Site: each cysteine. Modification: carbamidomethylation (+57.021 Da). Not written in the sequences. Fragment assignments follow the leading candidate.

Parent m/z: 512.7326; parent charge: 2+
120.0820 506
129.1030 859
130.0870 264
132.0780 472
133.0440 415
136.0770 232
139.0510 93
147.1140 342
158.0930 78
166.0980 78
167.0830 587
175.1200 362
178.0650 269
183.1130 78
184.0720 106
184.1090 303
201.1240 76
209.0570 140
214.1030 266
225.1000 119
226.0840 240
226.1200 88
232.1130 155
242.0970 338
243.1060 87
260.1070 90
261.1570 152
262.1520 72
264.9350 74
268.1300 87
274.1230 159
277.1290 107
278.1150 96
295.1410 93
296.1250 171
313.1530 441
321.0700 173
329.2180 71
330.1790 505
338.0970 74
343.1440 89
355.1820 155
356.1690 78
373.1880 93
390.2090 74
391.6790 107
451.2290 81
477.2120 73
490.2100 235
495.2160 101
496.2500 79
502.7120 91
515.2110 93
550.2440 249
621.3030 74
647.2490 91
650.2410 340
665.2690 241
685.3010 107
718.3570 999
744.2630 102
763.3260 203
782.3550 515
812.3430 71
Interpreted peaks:
- y_6-CH4SO, 718.3570
- y_6, 782.3550
- immonium F, 120.0820
- y_1, 175.1200
- b_2-NH3, 226.0840
- b_2-H2O, 225.1000
- y_5, 685.3010
- y_6²⁺, 391.6790
- b_2, 243.1060
- y_3, 451.2290
- y_1-NH3, 158.0930
- y_5-CH4SO, 621.3030
Interpretation: NQPSM[+15.9949]FER
Probability correct: 95%
Modified residues: oxidation on M5; Calculated mass: 1023.4444 Da; Explained intensity: 25%; Bond coverage: 4 of 7; Order not fixed by the main ion series: N1-Q2, S4-M5, F6-E7

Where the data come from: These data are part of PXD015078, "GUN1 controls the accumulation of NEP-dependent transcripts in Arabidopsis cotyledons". The sample is from Arabidopsis thaliana. Recorded for this sample: strain: Col-0; genotype: wild type; material: seedlings (cotyledons); treatment: lincomycin; time: 6 days after sowing; extract: soluble protein fraction. Proteolytic enzyme: trypsin. Spectra from Q Exactive.